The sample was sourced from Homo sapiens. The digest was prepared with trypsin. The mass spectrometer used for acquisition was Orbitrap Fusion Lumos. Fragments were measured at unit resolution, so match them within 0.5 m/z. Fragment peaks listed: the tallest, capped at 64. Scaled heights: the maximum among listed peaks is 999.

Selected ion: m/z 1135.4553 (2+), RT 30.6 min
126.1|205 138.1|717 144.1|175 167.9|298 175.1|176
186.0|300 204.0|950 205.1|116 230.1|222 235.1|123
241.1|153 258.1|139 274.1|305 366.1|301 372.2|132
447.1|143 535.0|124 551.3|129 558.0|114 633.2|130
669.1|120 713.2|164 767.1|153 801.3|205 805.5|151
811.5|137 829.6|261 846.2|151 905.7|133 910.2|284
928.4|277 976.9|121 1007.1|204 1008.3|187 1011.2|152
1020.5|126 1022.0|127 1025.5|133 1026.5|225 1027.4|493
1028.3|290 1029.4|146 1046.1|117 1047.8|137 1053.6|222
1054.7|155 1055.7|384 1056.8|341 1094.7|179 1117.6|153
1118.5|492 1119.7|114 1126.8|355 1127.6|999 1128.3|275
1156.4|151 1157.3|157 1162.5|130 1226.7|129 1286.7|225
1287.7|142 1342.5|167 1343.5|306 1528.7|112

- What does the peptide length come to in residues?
  19 residues.

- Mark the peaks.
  {"175.1": "y1 +R", "1027.4": "y9", "1156.4": "y10 +E", "1342.5": "y11 +W", "1528.7": "y13 +SV", "1007.1": "y17^2", "1055.7": "y18^2 +P", "258.1": "b2 +C(cam)P", "829.6": "b7", "928.4": "b8 +V", "811.5": "b7-H2O", "230.1": "a2", "801.3": "a7", "551.3": "y4 or a5", "1126.8": "parent-H2O^2", "1028.3": "y9 iso1"}

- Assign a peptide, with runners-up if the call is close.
  C(cam)PPHSYSVWEGATSC(cam)TC(cam)DR
Chance of being right: 0.99

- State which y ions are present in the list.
  y1, y9, y10, y11, y13, y17 and y18.

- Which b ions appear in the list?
  b2, b7 and b8.

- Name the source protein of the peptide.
  Ephrin type-A receptor 4 (EPHA4, P54764), residues 293 to 311.